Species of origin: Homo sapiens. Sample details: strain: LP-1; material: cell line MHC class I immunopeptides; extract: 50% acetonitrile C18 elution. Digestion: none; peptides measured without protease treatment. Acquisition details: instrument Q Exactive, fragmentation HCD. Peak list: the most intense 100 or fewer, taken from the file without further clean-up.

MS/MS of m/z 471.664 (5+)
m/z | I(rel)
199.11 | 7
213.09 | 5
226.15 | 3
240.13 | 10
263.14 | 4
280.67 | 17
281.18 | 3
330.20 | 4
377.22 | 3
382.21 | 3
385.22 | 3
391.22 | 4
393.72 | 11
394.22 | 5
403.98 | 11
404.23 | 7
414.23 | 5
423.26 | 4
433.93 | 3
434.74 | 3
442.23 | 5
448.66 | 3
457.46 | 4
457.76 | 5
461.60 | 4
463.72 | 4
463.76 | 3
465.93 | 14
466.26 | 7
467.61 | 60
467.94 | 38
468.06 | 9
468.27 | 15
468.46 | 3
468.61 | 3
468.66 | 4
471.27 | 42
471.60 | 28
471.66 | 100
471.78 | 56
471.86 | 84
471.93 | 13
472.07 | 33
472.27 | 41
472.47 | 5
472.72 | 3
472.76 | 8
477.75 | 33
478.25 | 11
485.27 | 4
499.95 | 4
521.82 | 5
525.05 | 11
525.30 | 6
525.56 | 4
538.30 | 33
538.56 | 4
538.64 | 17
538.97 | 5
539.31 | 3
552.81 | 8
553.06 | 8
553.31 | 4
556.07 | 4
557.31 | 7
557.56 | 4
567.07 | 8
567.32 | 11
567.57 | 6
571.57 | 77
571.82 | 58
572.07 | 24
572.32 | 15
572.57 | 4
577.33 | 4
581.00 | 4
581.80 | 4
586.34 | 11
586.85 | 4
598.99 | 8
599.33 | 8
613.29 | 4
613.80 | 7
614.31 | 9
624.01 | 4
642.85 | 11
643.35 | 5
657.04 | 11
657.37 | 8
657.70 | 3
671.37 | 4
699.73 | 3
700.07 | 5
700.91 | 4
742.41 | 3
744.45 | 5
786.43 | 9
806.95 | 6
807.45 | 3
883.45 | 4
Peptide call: AGEKVEKPDTKEKKPEAKKVD
How sure: 99%
Could also be: -
Modifications: none
Theoretical neutral mass: 2353.2853 Da
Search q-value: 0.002
Protein: Large ribosomal subunit protein eL6 (RPL6, Q02878)
Organism: Homo sapiens
Neutral mass: 2353.284 Da
Residues the ladder does not order: G2-E3, P8-D9, P15-E16, A17-D21
Annotation:
213.09,PD internal
226.15,KP internal
280.67,y5^2+
281.18,y5^2+ 13C
393.72,y7^2+
394.22,y7^2+ 13C
414.23,GEKV internal
433.93,y11^3+
442.23,KPDT internal
457.46,y20^5+
457.76,y8^2+
467.61,y12^3+
467.94,y12^3+ 13C
468.06,precursor-18^5+
468.27,y12^3+ 13C2
468.61,y12^3+ 13C3
471.66,precursor^5+
471.86,precursor^5+ 13C
472.07,precursor^5+ 13C2
477.75,b9^2+
478.25,b9^2+ 13C
485.27,b5
521.82,y9^2+
538.30,y14^3+
538.64,y14^3+ 13C
538.97,y14^3+ 13C2
539.31,y14^3+ 13C3
577.33,y10-18^2+
581.00,y15^3+
586.34,y10^2+
598.99,b16^3+
599.33,b16^3+ 13C
614.31,b6
624.01,y16^3+
657.04,y17^3+
657.37,y17^3+ 13C
657.70,y17^3+ 13C2
671.37,y6-18
699.73,y18^3+
700.07,y18^3+ 13C
700.91,y12^2+
742.41,b7
786.43,y7
806.95,y14^2+
807.45,y14^2+ 13C